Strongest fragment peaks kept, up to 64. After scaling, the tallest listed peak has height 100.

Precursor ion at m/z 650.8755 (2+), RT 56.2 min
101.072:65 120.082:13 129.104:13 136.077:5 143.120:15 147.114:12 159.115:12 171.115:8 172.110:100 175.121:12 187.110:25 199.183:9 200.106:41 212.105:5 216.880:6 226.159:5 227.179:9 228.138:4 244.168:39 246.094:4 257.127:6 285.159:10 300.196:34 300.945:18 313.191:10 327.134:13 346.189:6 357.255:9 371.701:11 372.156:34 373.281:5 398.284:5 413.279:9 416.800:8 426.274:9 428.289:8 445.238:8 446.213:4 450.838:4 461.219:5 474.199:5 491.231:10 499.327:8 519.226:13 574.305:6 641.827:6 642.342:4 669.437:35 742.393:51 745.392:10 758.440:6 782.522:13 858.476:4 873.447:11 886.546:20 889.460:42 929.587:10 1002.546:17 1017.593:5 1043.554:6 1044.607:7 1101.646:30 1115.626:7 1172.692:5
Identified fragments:
147.114: y1 +K
244.168: y2 +P
357.255: y3 +L
428.289: y4 +A
499.327: y5 +A
669.437: y7 +GL
782.522: y8 +I
929.587: y9 +F
1044.607: y10 +D
1101.646: y11 +G
1172.692: y12 +A
200.106: b2 +(+57.02)-AA
257.127: b3 +G
372.156: b4 +D
519.226: b5 +F
873.447: b9
129.104: y1-H2O
226.159: y2-H2O
101.072: a1
172.110: a2
491.231: a5
143.120: internal IG-CO
171.115: internal IG
313.191: internal GLAA
120.082: imm. F
Leading candidate: (+57.02)-AAGDFIGLAALPK [0.70]
Neutral mass: 1299.736 Da

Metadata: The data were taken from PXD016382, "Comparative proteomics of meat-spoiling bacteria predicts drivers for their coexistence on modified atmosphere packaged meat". Sample conditions: material: bacterial cells; medium: meat simulation medium; time: exponential growth phase. The enzyme used for digestion was trypsin. The instrument in this experiment was Q Exactive HF-X; ions were fragmented by HCD.